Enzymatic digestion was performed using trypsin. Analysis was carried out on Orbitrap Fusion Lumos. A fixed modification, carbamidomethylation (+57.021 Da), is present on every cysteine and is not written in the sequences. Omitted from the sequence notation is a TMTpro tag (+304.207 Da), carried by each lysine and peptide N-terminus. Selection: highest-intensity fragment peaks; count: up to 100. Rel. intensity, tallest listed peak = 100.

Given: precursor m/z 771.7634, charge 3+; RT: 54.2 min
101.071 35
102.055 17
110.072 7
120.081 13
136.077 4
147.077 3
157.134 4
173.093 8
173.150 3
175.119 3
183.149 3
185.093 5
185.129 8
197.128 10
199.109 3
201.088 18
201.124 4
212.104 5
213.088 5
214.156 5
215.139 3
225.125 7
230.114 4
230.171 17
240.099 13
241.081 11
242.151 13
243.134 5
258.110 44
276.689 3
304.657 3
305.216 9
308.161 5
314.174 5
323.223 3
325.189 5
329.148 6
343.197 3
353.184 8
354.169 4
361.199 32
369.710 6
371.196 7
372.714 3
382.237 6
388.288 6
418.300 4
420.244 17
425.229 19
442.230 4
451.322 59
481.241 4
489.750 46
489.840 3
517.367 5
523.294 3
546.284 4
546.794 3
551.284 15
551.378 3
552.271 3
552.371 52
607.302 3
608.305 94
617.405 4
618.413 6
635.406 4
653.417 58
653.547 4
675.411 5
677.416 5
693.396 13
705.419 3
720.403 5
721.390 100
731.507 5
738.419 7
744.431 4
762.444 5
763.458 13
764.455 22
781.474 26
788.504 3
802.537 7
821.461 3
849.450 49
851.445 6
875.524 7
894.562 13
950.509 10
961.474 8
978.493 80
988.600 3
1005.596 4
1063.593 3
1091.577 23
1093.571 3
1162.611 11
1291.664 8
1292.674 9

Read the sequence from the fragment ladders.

The neutral mass calculated from the precursor m/z 771.7634 and charge 3+ is 2312.268 Da.

y ladder as read from the C-terminus, with water plus a proton (19.018) as the base:
y1 451.322: +432.304 = K(+304.21)
y2 552.371: +101.049 = T
y3 653.417: +101.046 = T
y4 781.474: +128.057 = Q
y5 894.562: +113.088 = L/I
How far from the last y ion to MH+? 1418.71 = a stretch that the mass alone does not identify

b ions in order from the N-terminus, measured from a proton (1.007):
b1 420.244: +419.237 = D with the terminal +304.21
b2 551.284: +131.040 = M
b3 608.305: +57.021 = G
b4 721.390: +113.085 = L/I
b5 849.450: +128.060 = Q
b6 978.493: +129.043 = E
b7 1091.577: +113.084 = L/I
b8 1162.611: +71.034 = A
b9 1291.664: +129.053 = E

b 1291.664 plus y 894.562 differs from the neutral mass plus two protons by 128.06 = Q

The matched peptide is DMGLQELAEQLQTTK, calculated mass 2312.254 Da. The ladders do not distinguish L from I.

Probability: 99%
Identified fragments: y1 at 451.322; y2 at 552.371; y2++ at 276.689; y3 at 653.417; y4 at 781.474; y5 at 894.562; b1 at 420.244; b2 at 551.284; b3 at 608.305; b4 at 721.390; b5 at 849.450; b6 at 978.493; b7 at 1091.577; b8 at 1162.611; b9 at 1291.664; y3-H2O at 635.406; y4-NH3 at 764.455; y4-H2O++ at 382.237; y6-NH3 at 1005.596; b6-NH3 at 961.474; a2 at 523.294; a4 at 693.396; int(LA-CO) at 157.134; int(AE-CO) at 173.093; int(LA) at 185.129; int(AE) at 201.088; int(QT-H2O) at 212.104; int(LQ-CO) at 214.156; int(EL-CO) at 215.139; int(EL-H2O) at 225.125; int(QT) at 230.114; int(QE-H2O) at 240.099; int(LQ) at 242.151; int(EL) at 243.134; int(QE) at 258.110; int(ELA) at 314.174; int(LQT-H2O) at 325.189; int(AEQ) at 329.148; int(LQT) at 343.197; int(LQE-H2O) at 353.184; int(LQE) at 371.196; int(QELA) at 442.230; immonium Q at 101.071; immonium E at 102.055; tag ion at 305.216; b9 M+1 at 1292.674